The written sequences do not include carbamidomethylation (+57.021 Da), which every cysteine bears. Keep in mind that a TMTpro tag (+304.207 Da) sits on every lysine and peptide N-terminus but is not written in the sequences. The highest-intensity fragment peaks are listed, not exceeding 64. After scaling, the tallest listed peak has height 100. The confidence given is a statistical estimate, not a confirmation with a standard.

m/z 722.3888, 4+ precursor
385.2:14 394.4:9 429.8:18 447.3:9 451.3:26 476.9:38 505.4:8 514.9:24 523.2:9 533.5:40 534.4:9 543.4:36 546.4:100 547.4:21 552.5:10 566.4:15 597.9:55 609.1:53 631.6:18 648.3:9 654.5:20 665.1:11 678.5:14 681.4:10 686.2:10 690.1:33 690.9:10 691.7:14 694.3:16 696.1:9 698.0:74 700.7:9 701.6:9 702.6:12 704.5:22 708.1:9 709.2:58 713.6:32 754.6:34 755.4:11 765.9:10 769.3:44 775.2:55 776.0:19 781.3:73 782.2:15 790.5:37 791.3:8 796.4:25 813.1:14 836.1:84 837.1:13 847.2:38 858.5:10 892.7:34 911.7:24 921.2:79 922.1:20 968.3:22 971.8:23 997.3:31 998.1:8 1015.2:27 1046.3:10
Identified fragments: 451.3: y1 +K; 566.4: y2 +D; 681.4: y3 +N(deam); 796.4: y4 +D; 476.9: y5^2 +R; 533.5: y6^2 +L; 597.9: y7^2 +E; 654.5: y8^2 +L; 836.1: y11^2 +YEA; 892.7: y12^2 +I; 921.2: y13^2 +G; 971.8: y14^2 +T; 648.3: y14^3; 1015.2: y15^2 +S; 447.3: b2 +AA; 546.4: b3 +V; 858.5: b7; 609.1: b11^2; 790.5: b14^2 +YEA; 847.2: b15^2 +L; 911.7: b16^2 +E; 968.3: b17^2 +L; 1046.3: b18^2 +R; 690.1: y9^2 or b12^2; 754.6: y10^2 or b13^2; 781.3: y19^3 or b14-H2O^2; 547.4: b3 13C
Candidate sequences:
* AAVPSGASTGIYEALELRDN(deam)DK [very high, 98%]
Modifications: deamidation on N20
Precursor error: -0.2 ppm
Matched intensity: 57%
Cleavages seen: 15 of 21
Protein's organism: Homo sapiens
Observed mass: 2885.526 Da
Residues whose order the peaks leave open: A1-A2, P4-A7, Y12-A14

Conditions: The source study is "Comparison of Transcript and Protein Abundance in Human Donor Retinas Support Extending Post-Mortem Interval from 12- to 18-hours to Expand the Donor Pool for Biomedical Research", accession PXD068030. Source species: Homo sapiens. Experimental condition: material: retina (macular punch inferior to fovea); mixed in multiplex: post-mortem interval 12 h and 18 h, 7 donors; fraction: high pH fraction 24% acetonitrile. The proteins had been digested by trypsin. Instrument and fragmentation method: Orbitrap Eclipse, CID. The fragment scans are low resolution (about ±0.5 m/z).